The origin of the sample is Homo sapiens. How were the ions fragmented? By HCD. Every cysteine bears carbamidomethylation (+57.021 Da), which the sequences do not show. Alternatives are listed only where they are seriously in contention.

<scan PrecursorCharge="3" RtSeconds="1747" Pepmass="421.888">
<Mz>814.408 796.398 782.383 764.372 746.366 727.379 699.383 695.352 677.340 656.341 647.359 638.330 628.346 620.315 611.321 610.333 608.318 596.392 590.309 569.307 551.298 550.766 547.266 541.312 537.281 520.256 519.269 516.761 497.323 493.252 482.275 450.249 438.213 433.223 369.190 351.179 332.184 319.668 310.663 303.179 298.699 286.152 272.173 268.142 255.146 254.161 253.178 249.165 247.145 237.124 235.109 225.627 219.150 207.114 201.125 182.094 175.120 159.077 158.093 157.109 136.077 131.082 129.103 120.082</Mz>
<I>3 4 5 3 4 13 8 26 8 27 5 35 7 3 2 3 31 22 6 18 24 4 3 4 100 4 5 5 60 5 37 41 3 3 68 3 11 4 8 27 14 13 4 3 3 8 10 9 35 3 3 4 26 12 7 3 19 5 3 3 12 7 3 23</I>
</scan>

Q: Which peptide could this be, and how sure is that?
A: RPDLSSASFQR (confidence 0.99)

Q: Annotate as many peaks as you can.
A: 120.082 imm(F) | 131.082 int SA-CO | 157.109 y1-H2O | 158.093 y1-NH3 | 159.077 int SA | 175.120 y1 | 201.125 int LS | 207.114 int SF-CO | 225.627 y3++ | 235.109 int SF | 254.161 b2 | 286.152 y2-NH3 | 303.179 y2 | 319.668 b6-H2O++ | 351.179 b3-H2O | 369.190 b3 | 433.223 y3-NH3 | 450.249 y3 | 482.275 b4 | 519.269 y4-H2O | 520.256 y4-NH3 | 537.281 y4 | 541.312 a5 | 551.298 b5-H2O | 569.307 b5 | 590.309 y5-H2O | 608.318 y5 | 628.346 a6 | 638.330 b6-H2O | 656.341 b6 | 677.340 y6-H2O | 695.352 y6 | 699.383 a7 | 727.379 b7 | 764.372 y7-H2O | 782.383 y7 | 796.398 b8-H2O | 814.408 b8